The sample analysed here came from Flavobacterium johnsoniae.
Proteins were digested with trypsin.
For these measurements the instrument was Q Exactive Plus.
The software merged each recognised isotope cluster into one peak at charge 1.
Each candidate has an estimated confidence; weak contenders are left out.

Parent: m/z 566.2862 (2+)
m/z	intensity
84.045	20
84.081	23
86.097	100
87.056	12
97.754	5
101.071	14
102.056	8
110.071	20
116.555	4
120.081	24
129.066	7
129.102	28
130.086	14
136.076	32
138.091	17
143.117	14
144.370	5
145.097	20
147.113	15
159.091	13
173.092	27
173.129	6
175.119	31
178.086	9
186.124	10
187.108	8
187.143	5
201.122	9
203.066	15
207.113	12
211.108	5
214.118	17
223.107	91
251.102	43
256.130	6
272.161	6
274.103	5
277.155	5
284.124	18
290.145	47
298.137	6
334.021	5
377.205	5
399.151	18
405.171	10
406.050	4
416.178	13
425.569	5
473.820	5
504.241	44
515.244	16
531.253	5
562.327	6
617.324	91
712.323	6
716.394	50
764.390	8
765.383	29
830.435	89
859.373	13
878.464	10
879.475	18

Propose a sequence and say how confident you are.
N[Deamidated]SVNVIVDDR
Est. probability: 98%
Could also be: -

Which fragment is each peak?
86.097 Imm-L/I
87.056 Imm-N
175.119 y1
186.124 VN-28 internal
187.108 SV internal
203.066 b2
214.118 VN internal
284.124 b3-18
290.145 y2
399.151 b4-17
405.171 y3
416.178 b4
504.241 y4
515.244 b5
617.324 y5
716.394 y6
830.435 y7

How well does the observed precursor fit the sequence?
Referenced to the computed m/z of 566.2857, the error is +1.0 ppm.

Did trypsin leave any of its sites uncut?
It has none.

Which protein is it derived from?
Beta-glucosidase (SAMN05444388_104196, A0A1M5MJ83), residues 199 to 208.